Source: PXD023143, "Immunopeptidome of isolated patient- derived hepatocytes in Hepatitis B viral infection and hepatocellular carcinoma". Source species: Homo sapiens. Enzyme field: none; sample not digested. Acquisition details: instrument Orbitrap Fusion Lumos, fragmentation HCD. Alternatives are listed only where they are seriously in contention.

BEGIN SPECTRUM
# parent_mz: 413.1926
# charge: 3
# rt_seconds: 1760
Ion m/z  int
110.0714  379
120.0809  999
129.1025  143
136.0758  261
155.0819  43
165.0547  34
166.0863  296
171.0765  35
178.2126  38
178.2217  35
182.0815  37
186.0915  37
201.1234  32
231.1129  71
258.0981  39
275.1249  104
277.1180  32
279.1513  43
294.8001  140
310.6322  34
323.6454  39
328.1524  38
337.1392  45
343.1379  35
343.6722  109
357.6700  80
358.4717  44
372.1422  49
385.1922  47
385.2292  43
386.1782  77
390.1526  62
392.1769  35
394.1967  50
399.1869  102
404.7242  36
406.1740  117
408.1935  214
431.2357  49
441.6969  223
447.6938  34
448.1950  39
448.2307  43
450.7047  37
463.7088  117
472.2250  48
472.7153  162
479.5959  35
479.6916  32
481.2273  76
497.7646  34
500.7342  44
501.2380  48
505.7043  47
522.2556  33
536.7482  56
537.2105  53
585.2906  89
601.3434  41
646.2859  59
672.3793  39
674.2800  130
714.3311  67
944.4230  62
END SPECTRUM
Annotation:
y1 +F: 166.0863
b3 +YQR: 448.2307
b4 +H: 585.2906
b5 +E: 714.3311
b5^2: 357.6700
b6^2 +T: 408.1935
b7 +E: 944.4230
b7^2: 472.7153
b8^2 +Q: 536.7482
y2-NH3: 277.1180
b6-H2O^2: 399.1869
b7-H2O^2: 463.7088
immonium H: 110.0714
immonium F: 120.0809
immonium Y: 136.0758
Best match: YQRHETEQF
Reliability: 99%
Calculated mass: 1236.5523 Da | Mass error: +2.9 ppm | Share of listed intensity explained: 51% | Backbone bonds with an ion: 6 of 8 | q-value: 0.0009 | Taxon: Homo sapiens | Measured neutral mass: 1236.556 Da | Residues whose order the peaks leave open: Y1-R3